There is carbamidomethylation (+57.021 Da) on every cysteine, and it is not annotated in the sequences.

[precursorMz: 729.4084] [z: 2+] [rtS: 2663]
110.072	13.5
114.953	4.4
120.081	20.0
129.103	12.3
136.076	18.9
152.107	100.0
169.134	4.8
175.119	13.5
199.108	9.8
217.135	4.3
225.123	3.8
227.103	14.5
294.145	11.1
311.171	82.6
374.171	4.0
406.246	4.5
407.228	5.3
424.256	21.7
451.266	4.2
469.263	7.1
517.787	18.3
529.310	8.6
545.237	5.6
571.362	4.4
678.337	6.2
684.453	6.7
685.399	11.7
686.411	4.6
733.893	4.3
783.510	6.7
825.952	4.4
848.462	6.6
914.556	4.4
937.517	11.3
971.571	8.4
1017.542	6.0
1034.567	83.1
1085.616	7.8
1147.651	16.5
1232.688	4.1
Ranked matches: {"NK(+68.03)LPPFIEIYR": "almost certain"}
Modified residues: crotonylation on K2
Precursor error: -3.8 ppm
Intensity explained: 55%
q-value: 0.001
Source protein: Acetylornithine deacetylase (argE, Q8X742)
Protein positions: 3-13
Neutral mass: 1456.802 Da
Annotated peaks:
- 175.119: y1 +R
- 451.266: y3 +IY
- 937.517: y7
- 469.263: y7(2+)
- 1034.567: y8 +P
- 517.787: y8(2+)
- 1147.651: y9 +L
- 311.171: b2 +NK(+68.03)
- 424.256: b3 +L
- 1017.542: y8-NH3
- 294.145: b2-NH3
- 406.246: b3-H2O
- 407.228: b3-NH3
- 120.081: F immonium
- 136.076: Y immonium

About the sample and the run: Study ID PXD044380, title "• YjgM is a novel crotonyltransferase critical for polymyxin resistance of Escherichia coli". Taxon: Escherichia coli. The study asks whether lysine crotonylation occurs in Escherichia coli and how the crotonyltransferase YjgM affects polymyxin resistance through crotonylation of PmrA. Crotonylated peptides were enriched from whole-cell protein digests and analysed by LC-MS/MS. Only one wild-type run is deposited here. Cleavage enzyme: trypsin. These are HCD spectra acquired on Q Exactive.